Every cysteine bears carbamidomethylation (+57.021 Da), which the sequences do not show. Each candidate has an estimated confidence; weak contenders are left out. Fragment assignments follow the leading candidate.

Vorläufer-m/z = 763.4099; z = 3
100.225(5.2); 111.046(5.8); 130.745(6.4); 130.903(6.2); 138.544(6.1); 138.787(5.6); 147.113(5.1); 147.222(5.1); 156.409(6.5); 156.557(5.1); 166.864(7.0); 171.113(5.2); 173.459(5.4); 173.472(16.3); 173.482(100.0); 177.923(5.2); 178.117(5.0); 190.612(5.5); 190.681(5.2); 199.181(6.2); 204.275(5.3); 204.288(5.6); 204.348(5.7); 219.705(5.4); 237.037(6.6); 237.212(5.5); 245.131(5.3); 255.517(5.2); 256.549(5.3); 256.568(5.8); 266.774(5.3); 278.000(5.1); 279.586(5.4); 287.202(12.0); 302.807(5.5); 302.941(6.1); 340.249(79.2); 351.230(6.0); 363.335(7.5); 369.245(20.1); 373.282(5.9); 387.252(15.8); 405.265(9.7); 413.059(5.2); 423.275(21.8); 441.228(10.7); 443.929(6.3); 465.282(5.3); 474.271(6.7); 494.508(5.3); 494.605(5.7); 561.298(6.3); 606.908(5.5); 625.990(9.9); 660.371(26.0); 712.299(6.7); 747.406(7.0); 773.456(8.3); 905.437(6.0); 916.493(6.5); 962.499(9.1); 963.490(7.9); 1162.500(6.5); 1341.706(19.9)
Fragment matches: 171.113 = b2; 474.271 = y4; 660.371 = y6; 773.456 = y7; 1341.706 = y13
Ranking:
1) LGATDFLTKPVGDEALSVALDR - 60%

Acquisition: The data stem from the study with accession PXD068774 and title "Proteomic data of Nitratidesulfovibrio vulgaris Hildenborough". Species of origin: Nitratidesulfovibrio vulgaris str. Hildenborough. The sample: strain: Hildenborough DSM 644; material: whole cell pellet; treatment: no sulfamethoxazole; dose: 0 µM; medium: hydrogen, acetate, sulfate; time: day 31, late stationary phase; extract: tryptic digest of crude extract. Protein cleavage by trypsin. MS instrument: Orbitrap Fusion | fragmentation: HCD.